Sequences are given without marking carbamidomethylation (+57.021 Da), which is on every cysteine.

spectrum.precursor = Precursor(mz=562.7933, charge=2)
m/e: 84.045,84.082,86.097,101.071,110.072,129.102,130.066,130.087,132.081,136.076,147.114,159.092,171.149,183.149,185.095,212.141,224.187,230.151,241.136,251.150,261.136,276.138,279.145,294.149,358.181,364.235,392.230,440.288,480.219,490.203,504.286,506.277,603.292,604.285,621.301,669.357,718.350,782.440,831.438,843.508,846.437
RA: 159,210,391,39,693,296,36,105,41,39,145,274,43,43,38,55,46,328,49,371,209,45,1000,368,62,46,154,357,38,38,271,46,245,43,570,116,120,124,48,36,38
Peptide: [Formyl]-LHINDPIM[Oxidation]K
Estimated confidence: 90%
PTMs: formylation on the N-terminus and oxidation on M8; Monoisotopic mass: 1123.5696 Da; Mass error: +2.2 ppm; Explained intensity: 87%; Backbone bonds with an ion: 7 of 8; Source protein: Cyclic di-AMP receptor B (darB, O31698); Taxon: Bacillus subtilis; Neutral mass: 1123.572 Da
Matched peaks: 147.11 is y1, 294.15 is y2, 504.29 is y4, 846.44 is y7, 279.15 is b2, 392.23 is b3, 506.28 is b4, 621.30 is b5, 718.35 is b6, 831.44 is b7, 129.10 is y1-18, 130.09 is y1-17, 230.15 is y2-64, 276.14 is y2-18, 440.29 is y4-64, 669.36 is y6-64, 358.18 is y6-18(2+), 782.44 is y7-64, 261.14 is b2-18, 603.29 is b5-18, 251.15 is a2, 364.24 is a3, 480.22 is int(HIND), 84.08 is imm(K-17), 86.10 is imm(L/I), 110.07 is imm(H)

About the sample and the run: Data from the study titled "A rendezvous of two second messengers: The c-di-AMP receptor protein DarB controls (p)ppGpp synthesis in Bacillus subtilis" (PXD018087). Sample source (organism): Bacillus subtilis subsp. subtilis str. 168. Sample details: strain: 168; material: affinity pull-down eluate; extract: SDS-PAGE gel band, in-gel trypsin digest. Proteins were digested with trypsin. The technique used to fragment the peptides was HCD.